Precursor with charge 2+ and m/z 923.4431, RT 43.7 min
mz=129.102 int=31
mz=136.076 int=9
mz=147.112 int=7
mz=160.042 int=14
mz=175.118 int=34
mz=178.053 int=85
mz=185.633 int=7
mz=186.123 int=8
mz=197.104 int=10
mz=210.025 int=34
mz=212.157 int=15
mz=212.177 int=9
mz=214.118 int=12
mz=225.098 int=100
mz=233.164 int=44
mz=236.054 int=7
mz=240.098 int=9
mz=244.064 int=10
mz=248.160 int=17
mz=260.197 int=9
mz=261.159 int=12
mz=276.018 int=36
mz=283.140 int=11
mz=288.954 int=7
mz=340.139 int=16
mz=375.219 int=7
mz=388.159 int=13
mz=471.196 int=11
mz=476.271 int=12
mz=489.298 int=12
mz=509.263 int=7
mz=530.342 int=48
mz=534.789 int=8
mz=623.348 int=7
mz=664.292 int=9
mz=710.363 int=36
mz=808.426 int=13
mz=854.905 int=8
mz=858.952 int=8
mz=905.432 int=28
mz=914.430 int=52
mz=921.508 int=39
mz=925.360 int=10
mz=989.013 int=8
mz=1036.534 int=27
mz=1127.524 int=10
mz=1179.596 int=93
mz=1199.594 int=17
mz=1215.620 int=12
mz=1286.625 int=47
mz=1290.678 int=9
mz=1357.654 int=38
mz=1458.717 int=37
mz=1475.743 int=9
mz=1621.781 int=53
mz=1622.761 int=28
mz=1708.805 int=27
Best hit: HSYTASYDIYDLNKR
Match probability: 99%
PTMs: none
Elemental formula: C82H120N22O27
Theoretical neutral mass: 1844.8693 Da
Intensity explained: 46%
Peak identities:
- Y immonium, 136.08
- y1, 175.12
- a2, 197.10
- b2, 225.10
- b3, 388.16
- b4-H2O, 471.20
- y4, 530.34
- y6, 808.43
- y14++, 854.91
- p-H2O++, 914.43
- y7, 921.51
- b8, 925.36
- y8, 1036.53
- y9, 1199.59
- y10, 1286.63
- y11, 1357.65
- y12, 1458.72
- y13, 1621.78
- y14, 1708.81

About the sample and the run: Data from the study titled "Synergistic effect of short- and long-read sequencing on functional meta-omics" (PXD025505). The digesting enzyme was trypsin. Measurements were performed with Q Exactive HF as the instrument.